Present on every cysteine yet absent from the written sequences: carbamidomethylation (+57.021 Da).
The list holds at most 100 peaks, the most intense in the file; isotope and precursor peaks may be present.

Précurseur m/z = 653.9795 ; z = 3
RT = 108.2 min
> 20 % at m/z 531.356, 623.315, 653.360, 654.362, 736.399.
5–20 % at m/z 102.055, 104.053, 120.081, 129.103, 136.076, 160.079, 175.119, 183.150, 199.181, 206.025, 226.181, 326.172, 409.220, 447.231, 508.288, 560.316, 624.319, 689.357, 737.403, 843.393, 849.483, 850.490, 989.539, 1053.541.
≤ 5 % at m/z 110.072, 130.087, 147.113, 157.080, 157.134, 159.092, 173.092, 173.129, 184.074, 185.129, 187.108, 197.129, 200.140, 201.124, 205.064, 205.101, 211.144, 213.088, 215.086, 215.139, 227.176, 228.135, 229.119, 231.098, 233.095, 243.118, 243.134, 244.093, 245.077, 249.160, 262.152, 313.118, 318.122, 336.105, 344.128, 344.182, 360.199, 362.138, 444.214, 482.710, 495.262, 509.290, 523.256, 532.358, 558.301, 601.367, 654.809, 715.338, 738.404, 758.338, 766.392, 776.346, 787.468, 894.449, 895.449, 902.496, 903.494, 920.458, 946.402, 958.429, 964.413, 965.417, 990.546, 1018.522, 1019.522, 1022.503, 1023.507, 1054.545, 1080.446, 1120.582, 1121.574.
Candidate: MTELETAMGM[Oxidation]IIDVFSR
Confidence: 99%
PTMs: oxidation on M10; Molecular formula: C83H138N20O28S3; Mass error: +0.8 ppm; Matched intensity: 40%; Residues whose order the peaks leave open: M1-T2, L4-A7
Interpreted peaks: 175.119 is y1 | 262.152 is y2 | 409.220 is y3 | 508.288 is y4 | 623.315 is y5 | 736.399 is y6 | 849.483 is y7 | 1053.541 is y9 | 233.095 is b2 | 362.138 is b3 | 776.346 is b7 | 964.413 is b9 | 989.539 is y9-CH4SO | 1120.582 is y10-CH4SO | 215.086 is b2-H2O | 344.128 is b3-H2O | 758.338 is b7-H2O | 946.402 is b9-H2O | 205.101 is a2 | 326.172 is TEL-H2O internal | 336.105 is MGM[Oxidation] internal | 344.182 is TEL internal | 102.055 is imm(E) | 104.053 is imm(M) | 120.081 is imm(F) | 509.290 is y4 iso1 | 624.319 is y5 iso1 | 737.403 is y6 iso1 | 738.404 is y6 iso2 | 850.490 is y7 iso1 | 965.417 is b9 iso1 | 990.546 is y9-CH4SO iso1 | 1054.545 is y9 iso1

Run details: Material from Homo sapiens was analysed. The sample: material: bladder tissue; method: LC-MS/MS, Q Exactive HF. Digestion enzyme: trypsin. MS/MS fragmentation: HCD.